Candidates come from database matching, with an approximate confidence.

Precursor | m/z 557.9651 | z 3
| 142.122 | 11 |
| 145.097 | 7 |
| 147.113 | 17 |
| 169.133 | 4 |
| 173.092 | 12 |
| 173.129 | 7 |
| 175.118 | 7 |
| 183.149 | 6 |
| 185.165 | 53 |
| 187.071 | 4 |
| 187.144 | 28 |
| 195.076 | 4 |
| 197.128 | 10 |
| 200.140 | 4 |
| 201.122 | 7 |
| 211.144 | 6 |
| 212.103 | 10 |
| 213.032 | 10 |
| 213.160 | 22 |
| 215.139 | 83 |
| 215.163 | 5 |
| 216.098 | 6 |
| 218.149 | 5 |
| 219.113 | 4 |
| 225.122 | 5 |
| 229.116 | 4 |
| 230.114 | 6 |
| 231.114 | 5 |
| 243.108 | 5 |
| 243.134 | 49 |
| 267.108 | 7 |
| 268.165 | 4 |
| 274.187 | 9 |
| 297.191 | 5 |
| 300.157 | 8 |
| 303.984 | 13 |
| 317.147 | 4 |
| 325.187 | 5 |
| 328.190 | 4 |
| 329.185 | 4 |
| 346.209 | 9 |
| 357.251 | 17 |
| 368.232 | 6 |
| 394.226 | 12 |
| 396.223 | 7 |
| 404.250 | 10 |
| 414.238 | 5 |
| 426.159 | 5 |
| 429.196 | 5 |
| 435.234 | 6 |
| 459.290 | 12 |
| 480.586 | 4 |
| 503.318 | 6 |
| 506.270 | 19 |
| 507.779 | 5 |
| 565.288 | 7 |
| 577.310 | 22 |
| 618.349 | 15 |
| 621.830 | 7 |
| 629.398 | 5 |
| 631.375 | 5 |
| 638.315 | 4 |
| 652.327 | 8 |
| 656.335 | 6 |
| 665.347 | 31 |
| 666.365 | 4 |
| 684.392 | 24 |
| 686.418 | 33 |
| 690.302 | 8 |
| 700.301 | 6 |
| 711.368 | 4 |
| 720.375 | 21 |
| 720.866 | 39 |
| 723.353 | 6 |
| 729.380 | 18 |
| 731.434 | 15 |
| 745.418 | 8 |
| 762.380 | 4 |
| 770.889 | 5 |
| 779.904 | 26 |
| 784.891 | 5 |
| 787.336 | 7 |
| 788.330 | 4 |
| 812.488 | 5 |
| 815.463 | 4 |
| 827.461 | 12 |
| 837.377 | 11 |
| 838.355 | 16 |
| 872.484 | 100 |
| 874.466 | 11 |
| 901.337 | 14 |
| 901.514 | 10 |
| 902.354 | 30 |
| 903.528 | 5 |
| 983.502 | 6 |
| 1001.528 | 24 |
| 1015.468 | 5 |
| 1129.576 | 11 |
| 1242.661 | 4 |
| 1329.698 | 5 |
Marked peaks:
147.113  y1 +K
357.251  y3 +PI
684.392  y6 +PTE
812.488  y7 +K
507.779  y9^2 +SD
1129.576  y10 +D
565.288  y10^2
1242.661  y11 +L
621.830  y11^2
1329.698  y12 +S
665.347  y12^2
729.380  y13^2 +Q
779.904  y14^2 +T
215.139  b2 +LT
720.375  y13-H2O^2
720.866  y13-NH3^2
770.889  y14-H2O^2
197.128  b2-H2O
325.187  b3-H2O
187.144  a2
317.147  internal-TQS
329.185  internal-QSL
Matches:
1. LTQSLDSDKPTEPIK [99%]
Elemental formula: C72H122N18O27; Calculated mass: 1670.8727 Da; Precursor mass error: +0.5 ppm; Bonds covered: 10 of 14; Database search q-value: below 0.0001; Taxon: Bos taurus
Another precursor seems to contribute: IEGEGAVLQAK/2 at m/z 557.81, with y2 218.149, b2 243.134, b3 300.157, y3 346.209, b4 429.196, y4 459.290, y6 629.398, y7 686.418, y8 815.463, y9 872.484, y10 1001.528

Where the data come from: The specimen is from Bos taurus. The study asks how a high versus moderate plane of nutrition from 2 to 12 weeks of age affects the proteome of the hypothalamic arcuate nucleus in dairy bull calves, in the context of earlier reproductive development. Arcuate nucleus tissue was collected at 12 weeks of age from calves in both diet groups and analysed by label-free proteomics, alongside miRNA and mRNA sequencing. The sample: material: hypothalamic arcuate nucleus. Protease for the digest: trypsin. Fragmentation: HCD; instrument: Q Exactive HF.